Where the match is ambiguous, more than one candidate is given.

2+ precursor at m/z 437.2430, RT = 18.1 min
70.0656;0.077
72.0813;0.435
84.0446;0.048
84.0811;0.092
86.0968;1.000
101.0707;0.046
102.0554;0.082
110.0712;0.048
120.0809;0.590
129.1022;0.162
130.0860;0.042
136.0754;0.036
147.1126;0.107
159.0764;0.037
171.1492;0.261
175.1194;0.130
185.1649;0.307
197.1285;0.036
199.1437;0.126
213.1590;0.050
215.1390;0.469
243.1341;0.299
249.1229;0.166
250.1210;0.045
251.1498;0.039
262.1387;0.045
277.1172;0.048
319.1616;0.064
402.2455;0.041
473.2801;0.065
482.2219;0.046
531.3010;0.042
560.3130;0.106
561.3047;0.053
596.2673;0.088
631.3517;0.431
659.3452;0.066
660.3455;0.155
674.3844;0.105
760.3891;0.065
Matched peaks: 175.12 is y1, 402.25 is y3, 473.28 is y4, 560.31 is y5, 631.35 is y6, 760.39 is y7, 243.13 is b2, 215.14 is a2, 159.08 is AS internal, 72.08 is imm. V, 84.04 is imm. E-H2O, 86.10 is imm. L/I, 101.07 is imm. Q, 102.06 is imm. E
Best match: LEASAQVR
Confidence in the match: near certain
Other possibilities: none
Intensity explained: 53%; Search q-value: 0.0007; From protein: Aminopeptidase (NPEPPS, E1BP91); Protein's organism: Bos taurus; Precursor neutral mass: 872.471 Da; Stretches of unproven order: Q6-V7

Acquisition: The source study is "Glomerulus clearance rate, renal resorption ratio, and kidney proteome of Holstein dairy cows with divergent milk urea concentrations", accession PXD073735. Species: Bos taurus. Sample conditions: strain: German Holstein; material: kidney cortex and medulla; medium: total mixed ration, 15% crude protein. Digestion protease: trypsin. Instrument: Q Exactive HF.